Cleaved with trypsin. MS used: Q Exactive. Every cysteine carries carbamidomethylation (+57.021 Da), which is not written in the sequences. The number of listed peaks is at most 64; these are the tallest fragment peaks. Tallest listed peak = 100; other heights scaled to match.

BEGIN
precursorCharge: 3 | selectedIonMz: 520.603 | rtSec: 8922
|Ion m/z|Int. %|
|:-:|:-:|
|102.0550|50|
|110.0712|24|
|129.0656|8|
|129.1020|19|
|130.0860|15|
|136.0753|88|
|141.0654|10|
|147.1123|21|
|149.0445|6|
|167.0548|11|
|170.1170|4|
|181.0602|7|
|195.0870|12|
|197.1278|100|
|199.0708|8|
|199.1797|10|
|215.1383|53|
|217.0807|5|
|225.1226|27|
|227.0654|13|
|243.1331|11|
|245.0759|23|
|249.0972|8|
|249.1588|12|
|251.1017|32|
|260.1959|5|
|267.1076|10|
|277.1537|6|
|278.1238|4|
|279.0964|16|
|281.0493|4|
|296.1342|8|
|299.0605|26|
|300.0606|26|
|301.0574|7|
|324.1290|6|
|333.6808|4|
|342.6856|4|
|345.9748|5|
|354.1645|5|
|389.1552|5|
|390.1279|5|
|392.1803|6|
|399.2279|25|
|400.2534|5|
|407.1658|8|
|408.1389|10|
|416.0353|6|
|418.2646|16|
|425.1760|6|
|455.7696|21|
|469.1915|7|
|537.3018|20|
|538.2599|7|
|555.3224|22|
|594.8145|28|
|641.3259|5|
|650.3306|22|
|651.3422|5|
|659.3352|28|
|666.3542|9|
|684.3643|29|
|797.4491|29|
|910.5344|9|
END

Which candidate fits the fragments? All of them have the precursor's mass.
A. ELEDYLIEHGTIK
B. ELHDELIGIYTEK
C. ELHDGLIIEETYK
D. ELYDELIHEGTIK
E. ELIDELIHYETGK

A, ELEDYLIEHGTIK.

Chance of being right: 99%
Explained peaks: 102.06 -> a1; 110.07 -> immonium H; 129.10 -> y1-H2O; 130.09 -> y1-NH3; 136.08 -> immonium Y; 147.11 -> y1; 195.09 -> internal-HG; 215.14 -> a2; 217.08 -> internal-ED-CO; 225.12 -> b2-H2O; 227.07 -> internal-ED-H2O; 243.13 -> b2; 245.08 -> internal-ED; 249.10 -> internal-EH-H2O; 249.16 -> internal-YL-CO; 251.10 -> internal-DY-CO; 260.20 -> y2; 267.11 -> internal-EH; 277.15 -> internal-YL; 278.12 -> internal-HGT-H2O; 279.10 -> internal-DY; 296.13 -> internal-HGT; 324.13 -> internal-EHG; 333.68 -> y6-H2O++; 342.69 -> y6++; 354.16 -> b3-H2O; 390.13 -> internal-EDY-H2O; 392.18 -> internal-DYL; 399.23 -> y7++; 400.25 -> y4-H2O; 408.14 -> internal-EDY; 418.26 -> y4; 425.18 -> internal-EHGT; 455.77 -> y8++; 469.19 -> b4-H2O; 537.30 -> y9++; 555.32 -> y5; 594.81 -> y10++; 650.33 -> y11-H2O++; 659.34 -> y11++; 666.35 -> y6-H2O; 684.36 -> y6; 797.45 -> y7; 910.53 -> y8